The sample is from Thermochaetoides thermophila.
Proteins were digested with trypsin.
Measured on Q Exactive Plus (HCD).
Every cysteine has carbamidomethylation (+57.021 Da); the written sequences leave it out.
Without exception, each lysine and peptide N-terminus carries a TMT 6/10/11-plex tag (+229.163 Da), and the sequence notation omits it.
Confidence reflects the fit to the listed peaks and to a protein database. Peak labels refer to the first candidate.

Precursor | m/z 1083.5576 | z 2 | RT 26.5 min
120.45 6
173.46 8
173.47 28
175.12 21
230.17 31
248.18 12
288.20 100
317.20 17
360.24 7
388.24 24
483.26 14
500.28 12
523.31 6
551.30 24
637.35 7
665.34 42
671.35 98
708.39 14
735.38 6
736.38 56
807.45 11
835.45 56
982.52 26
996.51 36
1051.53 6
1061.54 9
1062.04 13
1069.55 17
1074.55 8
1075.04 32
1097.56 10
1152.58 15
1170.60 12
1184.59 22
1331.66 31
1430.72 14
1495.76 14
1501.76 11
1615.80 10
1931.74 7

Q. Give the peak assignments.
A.
288.20,y2+
671.35,y6+
835.45,b6+
736.38,b5+
665.34,b4+
996.51,y9+
1075.04,prec-NH3++
1331.66,y12+
230.17,whole tag
982.52,b7+
388.24,b2+
551.30,b3+
1184.59,y11+
175.12,y1+
317.20,b1+
1069.55,b8+
1152.58,b9-H2O+
1430.72,y13+
1495.76,b12+
708.39,a5+
483.26,y4-NH3+
1170.60,b9+
500.28,y4+
1501.76,y14+
807.45,a6+
1097.56,y10+
1615.80,y15+
1074.55,prec-H2O++
360.24,a2+
637.35,a4+
523.31,a3+
1051.53,b8-H2O+

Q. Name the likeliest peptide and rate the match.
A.
  SAYNAVFSTPIN[+0.9840]GNPDLR - 99%

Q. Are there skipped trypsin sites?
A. No missed sites.

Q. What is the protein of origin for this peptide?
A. Putative mitochondrial outer membrane beta-barrel protein (CTHT_0046540, G0S9N6, Chaetomium thermophilum), residues 182 to 199.